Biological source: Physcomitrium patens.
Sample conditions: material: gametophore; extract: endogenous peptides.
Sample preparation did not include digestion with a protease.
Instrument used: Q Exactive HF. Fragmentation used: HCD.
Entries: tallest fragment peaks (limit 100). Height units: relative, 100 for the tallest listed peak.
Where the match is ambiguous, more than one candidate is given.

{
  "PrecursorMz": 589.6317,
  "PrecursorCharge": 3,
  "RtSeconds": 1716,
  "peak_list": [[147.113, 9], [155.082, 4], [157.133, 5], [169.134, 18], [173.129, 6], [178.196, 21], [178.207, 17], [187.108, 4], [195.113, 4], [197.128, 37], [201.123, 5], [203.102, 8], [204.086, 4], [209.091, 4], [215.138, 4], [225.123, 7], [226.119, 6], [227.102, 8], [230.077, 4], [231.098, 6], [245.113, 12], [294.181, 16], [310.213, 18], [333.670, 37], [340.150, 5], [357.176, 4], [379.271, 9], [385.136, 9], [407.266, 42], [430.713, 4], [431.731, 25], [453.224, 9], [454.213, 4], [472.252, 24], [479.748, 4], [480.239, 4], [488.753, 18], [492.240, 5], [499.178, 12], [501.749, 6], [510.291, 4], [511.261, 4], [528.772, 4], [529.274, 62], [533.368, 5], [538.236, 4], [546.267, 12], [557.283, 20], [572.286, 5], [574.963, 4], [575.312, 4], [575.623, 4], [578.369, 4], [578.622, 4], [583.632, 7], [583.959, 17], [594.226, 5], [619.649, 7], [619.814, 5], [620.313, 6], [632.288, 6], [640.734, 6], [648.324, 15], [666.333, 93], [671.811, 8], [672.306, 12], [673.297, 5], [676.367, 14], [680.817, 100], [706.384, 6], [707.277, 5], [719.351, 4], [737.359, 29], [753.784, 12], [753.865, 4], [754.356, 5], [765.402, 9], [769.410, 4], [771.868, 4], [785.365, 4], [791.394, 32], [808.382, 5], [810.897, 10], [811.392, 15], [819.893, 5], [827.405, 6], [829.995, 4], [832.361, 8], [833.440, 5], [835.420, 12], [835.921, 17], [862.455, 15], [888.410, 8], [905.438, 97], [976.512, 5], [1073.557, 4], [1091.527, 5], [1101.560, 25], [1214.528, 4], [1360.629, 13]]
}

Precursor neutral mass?
Neutral mass = 3 × (m/z − 1.00728) = 1765.873 Da.

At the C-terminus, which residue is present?
Lysine, symbol K.

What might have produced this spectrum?
PPVLPGDDNPVHGPGGNK
Chance of being right: 99%
Alternatives: none in contention

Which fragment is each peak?
147.113 y1
472.252 y5
529.274 y6
666.333 y7
333.670 y7^2
765.402 y8
862.455 y9
431.731 y9^2
488.753 y10^2
1091.527 y11
546.267 y11^2
632.288 y13^2
1360.629 y14
680.817 y14^2
737.359 y15^2
835.420 y17^2
557.283 y17^3
195.113 b2
294.181 b3
407.266 b4
676.367 b7
791.394 b8
905.438 b9
1101.560 b11
619.814 b12^2
648.324 b13^2
753.865 b16^2
810.897 b17^2
480.239 y10-17^2
671.811 y14-18^2
672.306 y14-17^2
888.410 b9-17
379.271 a4
583.632 precursor-18^3
583.959 precursor-17^3
155.082 internal-PG
169.134 internal-PV-28
197.128 internal-PV
230.077 internal-DN
310.213 internal-PVL
385.136 internal-PGDD
499.178 internal-PGDDN
620.313 b12^2+i
811.392 b17^2+i
835.921 y17^2+i